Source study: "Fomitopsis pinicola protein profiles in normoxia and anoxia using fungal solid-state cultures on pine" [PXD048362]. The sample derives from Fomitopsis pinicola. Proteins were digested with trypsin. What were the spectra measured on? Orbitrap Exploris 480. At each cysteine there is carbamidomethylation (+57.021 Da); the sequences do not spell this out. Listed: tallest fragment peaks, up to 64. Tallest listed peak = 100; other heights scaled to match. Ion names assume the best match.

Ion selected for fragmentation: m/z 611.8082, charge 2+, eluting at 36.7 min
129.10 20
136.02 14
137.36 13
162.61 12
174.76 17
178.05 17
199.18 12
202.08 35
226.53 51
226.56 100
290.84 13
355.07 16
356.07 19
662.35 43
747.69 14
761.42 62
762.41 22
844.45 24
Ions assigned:
  662.35 y6
  761.42 y7 +V
  202.08 b2 +SN
  844.45 y8-CH4SO
ID: SNLM[+15.9949]VGTDTLR
Chance of being right: 90%
Molecular formula: C49H87N15O19S; Calculated mass: 1221.6023 Da; Intensity explained: 32%; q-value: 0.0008; Order not fixed by the main ion series: S1-N2, L3-M4, G6-R11